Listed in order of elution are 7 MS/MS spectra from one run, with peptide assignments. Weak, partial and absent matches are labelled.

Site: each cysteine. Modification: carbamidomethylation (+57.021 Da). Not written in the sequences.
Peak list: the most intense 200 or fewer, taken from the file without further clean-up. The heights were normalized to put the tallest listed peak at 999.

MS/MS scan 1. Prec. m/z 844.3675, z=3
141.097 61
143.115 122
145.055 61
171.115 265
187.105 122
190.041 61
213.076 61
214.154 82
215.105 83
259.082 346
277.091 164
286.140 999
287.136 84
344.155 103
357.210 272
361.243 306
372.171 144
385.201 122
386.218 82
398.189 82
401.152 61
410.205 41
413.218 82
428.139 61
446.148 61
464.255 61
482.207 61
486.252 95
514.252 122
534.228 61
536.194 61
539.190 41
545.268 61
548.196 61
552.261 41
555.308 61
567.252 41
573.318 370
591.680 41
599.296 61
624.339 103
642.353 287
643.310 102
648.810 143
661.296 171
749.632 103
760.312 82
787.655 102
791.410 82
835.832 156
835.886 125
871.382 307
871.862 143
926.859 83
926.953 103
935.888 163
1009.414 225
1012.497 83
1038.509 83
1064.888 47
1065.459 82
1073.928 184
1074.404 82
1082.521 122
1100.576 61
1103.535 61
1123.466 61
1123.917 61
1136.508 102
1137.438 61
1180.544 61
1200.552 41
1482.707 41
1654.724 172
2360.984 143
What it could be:
1) GLDVEM[+15.9949]ESGDADVNAGSKS[+79.9663]PDTLK (90%)
2) GLDVEM[+15.9949]ESGDADVNAGS[+79.9663]KSPDTLK (5%)
Localization is not certain.
Chemical formula: C99H164N27O46PS | Calculated mass: 2530.0782 Da
Peak identities (best match): 143.115: a2, 171.115: b2, 286.140: b3, 357.210: a4, 361.243: y3, 385.201: b4, 486.252: a5, 514.252: b5, 555.308: y5-H2O, 573.318: y5, 642.353: y6-H3PO4, 648.810: y12²⁺, 661.296: b6, 871.382: y17²⁺, 935.888: y18²⁺, 1009.414: y19²⁺, 1073.928: y20²⁺, 1123.466: y21²⁺, 1180.544: y11-NH3, 1482.707: y14, 1654.724: y16, 2360.984: y22

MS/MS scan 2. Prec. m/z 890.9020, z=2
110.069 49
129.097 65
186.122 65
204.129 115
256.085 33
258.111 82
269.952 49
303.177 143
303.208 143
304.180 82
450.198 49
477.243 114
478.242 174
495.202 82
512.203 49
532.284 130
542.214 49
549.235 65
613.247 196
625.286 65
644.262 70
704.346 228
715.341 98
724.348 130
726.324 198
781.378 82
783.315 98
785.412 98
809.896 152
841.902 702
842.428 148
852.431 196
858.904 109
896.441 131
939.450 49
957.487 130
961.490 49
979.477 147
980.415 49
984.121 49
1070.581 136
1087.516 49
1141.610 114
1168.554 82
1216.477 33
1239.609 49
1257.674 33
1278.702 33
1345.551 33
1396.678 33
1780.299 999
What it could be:
1) DAAM[+15.9949]HALGLT[+79.9663]GDQTVGK (55%)
2) DAAM[+15.9949]HALGLTGDQT[+79.9663]VGK (45%)
Localization is not certain.
Peak identities (best match): 110.069: Imm-H, 258.111: b3, 303.208: y3, 542.214: b5, 613.247: b6, 704.346: y7, 726.324: b7, 841.902: prec-H3PO4²⁺, 858.904: prec-CH4SO²⁺, 896.441: b9, 957.487: y10-H3PO4, 979.477: b10-H3PO4, 1070.581: y11-H3PO4, 1141.610: y12-H3PO4, 1168.554: y11, 1239.609: y12, 1278.702: y13-H3PO4

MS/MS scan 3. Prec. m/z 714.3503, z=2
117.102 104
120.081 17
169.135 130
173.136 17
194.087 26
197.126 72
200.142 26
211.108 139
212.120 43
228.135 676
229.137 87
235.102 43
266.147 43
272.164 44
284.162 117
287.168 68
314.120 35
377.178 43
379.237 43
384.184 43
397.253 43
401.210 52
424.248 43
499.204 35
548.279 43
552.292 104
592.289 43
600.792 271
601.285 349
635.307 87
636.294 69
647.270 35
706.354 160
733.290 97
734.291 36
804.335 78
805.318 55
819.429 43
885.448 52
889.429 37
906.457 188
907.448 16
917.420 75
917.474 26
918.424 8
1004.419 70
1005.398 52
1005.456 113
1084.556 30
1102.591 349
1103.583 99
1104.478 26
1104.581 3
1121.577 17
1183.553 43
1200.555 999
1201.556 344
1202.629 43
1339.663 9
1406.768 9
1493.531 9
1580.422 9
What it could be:
1) VQPVSLASFNS[+79.9663]AK (98%)
Chemical formula: C60H99N16O22P | Calculated mass: 1426.6857 Da
Peak identities: 120.081: Imm-F, 200.142: a2, 211.108: b2-NH3, 228.135: b2, 229.137: b2 iso1, 272.164: internal SLA, 284.162: internal PVS, 287.168: y3-H3PO4, 401.210: y4-H3PO4, 424.248: b4, 548.279: y5-H3PO4, 600.792: y11²⁺, 635.307: y6-H3PO4, 706.354: y7-H3PO4, 733.290: y6, 734.291: y6 iso1, 804.335: y7, 819.429: y8-H3PO4, 906.457: y9-H3PO4, 917.420: y8, 918.424: y8 iso1, 1102.591: y11-H3PO4, 1183.553: y11-NH3, 1200.555: y11, 1201.556: y11 iso1

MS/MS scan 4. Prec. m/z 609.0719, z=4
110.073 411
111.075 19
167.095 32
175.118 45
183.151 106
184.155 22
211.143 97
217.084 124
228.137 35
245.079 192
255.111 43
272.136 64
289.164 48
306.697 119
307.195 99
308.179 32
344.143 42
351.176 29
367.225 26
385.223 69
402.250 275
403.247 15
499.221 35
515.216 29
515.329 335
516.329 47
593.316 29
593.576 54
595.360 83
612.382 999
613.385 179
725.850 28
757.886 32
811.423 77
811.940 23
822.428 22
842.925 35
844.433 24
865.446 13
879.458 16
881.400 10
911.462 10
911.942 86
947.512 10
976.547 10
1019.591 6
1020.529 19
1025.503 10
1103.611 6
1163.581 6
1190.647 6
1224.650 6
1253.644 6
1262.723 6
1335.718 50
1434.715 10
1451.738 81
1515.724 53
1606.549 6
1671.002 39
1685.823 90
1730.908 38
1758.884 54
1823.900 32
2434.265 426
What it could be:
1) DEVASM[+15.9949]DRRPLLDLGHPLLNR (90%)
Chemical formula: C103H173N33O33S | Calculated mass: 2432.2594 Da
Peak identities: 110.073: Imm-H, 111.075: Imm-H iso1, 175.118: y1, 217.084: a2, 228.137: internal LN, 245.079: b2, 272.136: y2-NH3, 289.164: y2, 306.697: y5²⁺, 307.195: y8³⁺, 344.143: b3, 385.223: y3-NH3, 402.250: y3, 515.329: y4, 516.329: y4 iso1, 595.360: y5-NH3, 612.382: y5, 613.385: y5 iso1, 757.886: b13²⁺, 842.925: b15²⁺, 911.462: b16²⁺, 1335.718: b12-CH4SO

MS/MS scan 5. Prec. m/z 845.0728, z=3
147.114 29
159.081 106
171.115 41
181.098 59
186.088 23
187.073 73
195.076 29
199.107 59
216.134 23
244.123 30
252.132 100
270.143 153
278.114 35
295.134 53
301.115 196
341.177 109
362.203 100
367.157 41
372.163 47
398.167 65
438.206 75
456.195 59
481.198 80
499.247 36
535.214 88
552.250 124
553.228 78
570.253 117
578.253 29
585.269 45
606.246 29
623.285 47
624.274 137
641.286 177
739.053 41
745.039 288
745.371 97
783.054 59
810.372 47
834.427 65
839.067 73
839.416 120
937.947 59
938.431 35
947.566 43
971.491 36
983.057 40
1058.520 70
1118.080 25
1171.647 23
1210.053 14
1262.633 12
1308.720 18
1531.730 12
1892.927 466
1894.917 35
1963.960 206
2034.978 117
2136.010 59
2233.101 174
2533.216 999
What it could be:
1) DANPTAAPTSGNQHLSHGSSQLSQK (90%)
Chemical formula: C103H165N35O40 | Calculated mass: 2532.1953 Da
Peak identities: 147.114: y1, 181.098: internal PT-H2O, 186.088: internal AN, 187.073: b2, 199.107: internal PT, 252.132: internal PTA-H2O, 270.143: internal PTA, 301.115: b3, 362.203: y3, 398.167: b4, 481.198: b5-H2O, 552.250: b6-H2O, 553.228: b6-NH3, 570.253: b6, 623.285: b7-H2O, 624.274: b7-NH3, 641.286: b7, 745.039: y22³⁺, 745.371: y22³⁺ iso1, 783.054: y23³⁺, 834.427: y8, 839.067: prec-H2O³⁺, 839.416: y16-NH3²⁺, 937.947: y18-H2O²⁺, 971.491: y9, 1058.520: y10, 1892.927: y18, 1963.960: y19, 2034.978: y20, 2136.010: y21, 2233.101: y22, 2533.216: prec

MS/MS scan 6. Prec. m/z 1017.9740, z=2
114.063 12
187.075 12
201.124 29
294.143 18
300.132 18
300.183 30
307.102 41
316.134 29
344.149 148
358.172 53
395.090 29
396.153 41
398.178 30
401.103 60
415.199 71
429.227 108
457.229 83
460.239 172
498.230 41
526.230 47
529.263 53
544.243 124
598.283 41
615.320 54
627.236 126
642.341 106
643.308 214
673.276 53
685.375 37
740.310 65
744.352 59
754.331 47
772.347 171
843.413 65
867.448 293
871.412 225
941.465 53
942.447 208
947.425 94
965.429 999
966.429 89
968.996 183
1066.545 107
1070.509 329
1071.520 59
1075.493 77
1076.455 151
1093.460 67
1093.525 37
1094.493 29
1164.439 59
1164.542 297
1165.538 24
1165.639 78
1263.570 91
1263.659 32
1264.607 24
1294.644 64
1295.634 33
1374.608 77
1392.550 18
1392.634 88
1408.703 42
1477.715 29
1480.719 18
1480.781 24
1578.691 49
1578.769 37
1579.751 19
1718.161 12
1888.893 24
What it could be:
1) VEDLWEVAQPQLS[+79.9663]PSEK (98%)
Chemical formula: C87H136N21O33P | Calculated mass: 2033.9347 Da
Peak identities: 201.124: a2, 344.149: b3, 415.199: internal DLW, 457.229: b4, 460.239: y4, 529.263: y5-H3PO4, 627.236: y5, 642.341: y6-H3PO4, 643.308: b5, 740.310: y6, 744.352: a6, 754.331: b6-H2O, 772.347: b6, 867.448: y8-H3PO4, 871.412: b7, 942.447: b8, 947.425: y8-H2O, 965.429: y8, 966.429: y8 iso1, 968.996: prec-H3PO4²⁺, 1066.545: y10-H3PO4, 1070.509: b9, 1071.520: b9 iso1, 1075.493: y9-H2O, 1076.455: y9-NH3, 1164.542: y10, 1165.538: y10 iso1, 1165.639: y11-H3PO4, 1263.570: y11, 1294.644: y12-H3PO4, 1374.608: y12-H2O, 1392.634: y12, 1408.703: b12, 1477.715: b13-H3PO4, 1480.719: y13-H3PO4, 1578.691: y13

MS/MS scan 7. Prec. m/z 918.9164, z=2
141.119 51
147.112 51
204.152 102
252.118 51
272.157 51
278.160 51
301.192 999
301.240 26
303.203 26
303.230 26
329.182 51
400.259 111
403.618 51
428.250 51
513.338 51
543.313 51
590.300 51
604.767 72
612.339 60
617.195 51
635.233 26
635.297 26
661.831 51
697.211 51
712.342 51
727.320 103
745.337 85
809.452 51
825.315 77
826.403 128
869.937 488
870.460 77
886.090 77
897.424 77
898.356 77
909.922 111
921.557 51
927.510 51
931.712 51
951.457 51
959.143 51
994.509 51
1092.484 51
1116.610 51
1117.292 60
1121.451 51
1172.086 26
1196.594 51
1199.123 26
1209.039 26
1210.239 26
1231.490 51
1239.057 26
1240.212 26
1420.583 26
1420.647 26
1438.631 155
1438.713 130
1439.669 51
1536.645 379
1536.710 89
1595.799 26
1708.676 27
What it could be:
1) KAEVDSDPES[+79.9663]GELVPGK (95%)
Chemical formula: C74H122N19O33P | Calculated mass: 1835.8190 Da
Peak identities: 147.112: y1, 301.192: y3, 329.182: b3, 400.259: y4, 428.250: b4, 513.338: y5, 727.320: b7-H2O, 745.337: b7, 869.937: prec-H3PO4²⁺, 909.922: prec-H2O²⁺, 994.509: y10-H3PO4, 1092.484: y10, 1196.594: y12-H3PO4, 1536.645: b14

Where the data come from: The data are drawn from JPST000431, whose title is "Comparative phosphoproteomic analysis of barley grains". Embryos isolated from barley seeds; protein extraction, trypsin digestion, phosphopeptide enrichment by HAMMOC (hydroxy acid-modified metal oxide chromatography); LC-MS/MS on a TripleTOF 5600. The protein sample was treated with trypsin for digestion. MS/MS acquired on TripleTOF 5600.